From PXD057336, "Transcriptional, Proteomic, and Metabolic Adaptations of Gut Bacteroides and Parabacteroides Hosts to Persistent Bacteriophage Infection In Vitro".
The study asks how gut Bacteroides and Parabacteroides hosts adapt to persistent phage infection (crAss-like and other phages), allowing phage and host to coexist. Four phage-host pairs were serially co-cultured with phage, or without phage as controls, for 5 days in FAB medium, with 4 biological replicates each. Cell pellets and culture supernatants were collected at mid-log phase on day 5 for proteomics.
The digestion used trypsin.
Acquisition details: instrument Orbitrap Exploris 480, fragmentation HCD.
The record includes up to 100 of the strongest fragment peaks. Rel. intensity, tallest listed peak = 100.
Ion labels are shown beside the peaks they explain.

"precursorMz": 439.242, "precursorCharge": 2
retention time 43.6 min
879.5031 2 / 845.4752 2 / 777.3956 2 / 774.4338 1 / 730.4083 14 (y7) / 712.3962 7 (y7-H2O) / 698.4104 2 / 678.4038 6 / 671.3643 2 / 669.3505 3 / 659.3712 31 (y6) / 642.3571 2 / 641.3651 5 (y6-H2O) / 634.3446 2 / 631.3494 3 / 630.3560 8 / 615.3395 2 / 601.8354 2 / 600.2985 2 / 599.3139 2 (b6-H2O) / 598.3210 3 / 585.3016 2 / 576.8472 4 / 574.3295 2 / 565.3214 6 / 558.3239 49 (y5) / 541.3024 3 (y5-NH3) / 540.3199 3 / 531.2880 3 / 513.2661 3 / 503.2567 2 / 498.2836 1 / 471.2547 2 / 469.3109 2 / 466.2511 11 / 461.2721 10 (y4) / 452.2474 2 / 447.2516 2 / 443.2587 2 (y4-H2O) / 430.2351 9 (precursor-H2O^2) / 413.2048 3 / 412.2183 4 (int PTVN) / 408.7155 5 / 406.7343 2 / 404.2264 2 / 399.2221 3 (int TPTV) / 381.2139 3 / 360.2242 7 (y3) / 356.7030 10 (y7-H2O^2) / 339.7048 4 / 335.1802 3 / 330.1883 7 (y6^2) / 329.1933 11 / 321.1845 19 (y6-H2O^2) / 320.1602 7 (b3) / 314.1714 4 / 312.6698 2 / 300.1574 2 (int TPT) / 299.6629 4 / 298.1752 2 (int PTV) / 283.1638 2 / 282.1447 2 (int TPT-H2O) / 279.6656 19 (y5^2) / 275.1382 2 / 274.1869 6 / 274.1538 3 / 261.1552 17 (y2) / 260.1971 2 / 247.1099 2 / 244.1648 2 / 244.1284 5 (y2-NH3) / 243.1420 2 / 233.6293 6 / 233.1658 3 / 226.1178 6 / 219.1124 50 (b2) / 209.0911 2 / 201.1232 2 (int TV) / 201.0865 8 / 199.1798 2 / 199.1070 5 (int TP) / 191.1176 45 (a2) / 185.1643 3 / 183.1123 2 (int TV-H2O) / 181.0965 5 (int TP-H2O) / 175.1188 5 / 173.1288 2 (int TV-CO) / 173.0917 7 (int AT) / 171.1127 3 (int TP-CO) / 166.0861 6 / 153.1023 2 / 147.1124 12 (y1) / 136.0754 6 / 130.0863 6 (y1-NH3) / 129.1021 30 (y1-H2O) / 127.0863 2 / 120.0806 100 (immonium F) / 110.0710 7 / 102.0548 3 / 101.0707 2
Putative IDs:
1. FATPTVNK [almost certain]
Mods: none
Elemental formula: C40H64N10O12
Calculated mass: 876.4705 Da
Bonds covered: 7 of 7
Neutral mass: 876.469 Da
Residues the ladder does not order: none